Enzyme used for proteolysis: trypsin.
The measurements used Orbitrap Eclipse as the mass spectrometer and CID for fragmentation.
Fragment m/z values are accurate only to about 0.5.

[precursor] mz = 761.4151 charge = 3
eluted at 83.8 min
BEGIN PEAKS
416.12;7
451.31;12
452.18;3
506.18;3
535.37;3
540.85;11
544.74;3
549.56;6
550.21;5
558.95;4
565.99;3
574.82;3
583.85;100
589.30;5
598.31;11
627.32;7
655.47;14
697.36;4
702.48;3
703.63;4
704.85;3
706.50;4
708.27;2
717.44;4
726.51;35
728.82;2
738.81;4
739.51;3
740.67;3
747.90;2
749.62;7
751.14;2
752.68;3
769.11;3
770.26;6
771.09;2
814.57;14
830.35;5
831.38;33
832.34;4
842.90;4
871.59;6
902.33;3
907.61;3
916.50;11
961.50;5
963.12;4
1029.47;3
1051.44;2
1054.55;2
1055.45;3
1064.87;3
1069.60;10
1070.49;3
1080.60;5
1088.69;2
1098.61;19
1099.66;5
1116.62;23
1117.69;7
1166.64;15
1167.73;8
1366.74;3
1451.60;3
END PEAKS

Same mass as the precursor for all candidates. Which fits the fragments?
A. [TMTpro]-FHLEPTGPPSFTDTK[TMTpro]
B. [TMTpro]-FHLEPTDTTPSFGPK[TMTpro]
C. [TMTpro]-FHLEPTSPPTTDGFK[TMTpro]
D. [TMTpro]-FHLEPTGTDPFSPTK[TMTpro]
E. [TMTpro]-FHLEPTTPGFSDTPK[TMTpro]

[TMTpro]-FHLEPTSPPTTDGFK[TMTpro], listed as C. Ion matches (b and y): 13 for A, 12 for B, 23 for C, 11 for D and 13 for E.

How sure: 99%
Annotation:
451.31: y1
535.37: y7^2
558.95: b7^2
583.85: y8^2
589.30: b2
598.31: y2
627.32: y9^2
655.47: y3
702.48: b3
706.50: b10^2
726.51: y11^2
814.57: b12^2
831.38: b4
832.34: b4+i
842.90: b13^2
871.59: y5
1029.47: b6
1069.60: y7
1070.49: y7+i
1098.61: b7-H2O
1099.66: b7-H2O+i
1116.62: b7
1117.69: b7+i
1166.64: y8
1167.73: y8+i